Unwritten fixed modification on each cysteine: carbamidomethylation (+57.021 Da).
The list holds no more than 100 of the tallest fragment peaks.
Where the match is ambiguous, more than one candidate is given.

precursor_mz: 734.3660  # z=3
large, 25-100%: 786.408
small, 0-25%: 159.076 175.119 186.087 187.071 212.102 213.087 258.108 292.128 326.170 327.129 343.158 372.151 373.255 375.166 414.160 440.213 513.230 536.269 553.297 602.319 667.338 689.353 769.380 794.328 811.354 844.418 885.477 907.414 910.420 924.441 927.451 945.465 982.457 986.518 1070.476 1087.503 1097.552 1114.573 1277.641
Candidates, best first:
1. DAANPIDNLYQTVPSNDVVR - 0.99
Formula: C94H149N27O34
Precursor mass error: +0.1 ppm
Explained intensity: 87%
Bonds covered: 13 of 19
From protein: Amino acid/amide ABC transporter substrate-binding protein, HAAT family (SAMN05444388_105126, A0A1M5NUA1)
Residues: 464-483
Protein's organism: Flavobacterium johnsoniae
Peak annotations:
786.408,y7
187.071,b2
986.518,y9
924.441,b9
258.108,b3
372.151,b4
689.353,y6
159.076,a2
212.102,int. NP
907.414,b9-NH3
553.297,int. PIDNL
373.255,y3
1114.573,y10
1087.503,b10
440.213,int. NPID
769.380,y7-NH3
885.477,y8
175.119,y1
794.328,b8-NH3
602.319,y5
186.087,int. AN
343.158,int. IDN
513.230,int. PSNDV
811.354,b8
292.128,int. YQ
326.170,int. PID
1070.476,b10-NH3
1097.552,y10-NH3
1277.641,y11
414.160,int. PSND

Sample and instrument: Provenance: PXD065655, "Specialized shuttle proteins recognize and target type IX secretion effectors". Organism: Flavobacterium johnsoniae. Conditions of this sample: strain: CJ1827 (streptomycin-resistant derivative of ATCC 17061); material: cell lysate; medium: Casitone Yeast Extract (CYE); extract: anti-GFP co-immunoprecipitation after DSSO cross-linking. The peptides come from proteins digested with trypsin. What were the spectra measured on? Q Exactive Plus. Note that fragments of known charge are reported as if singly charged.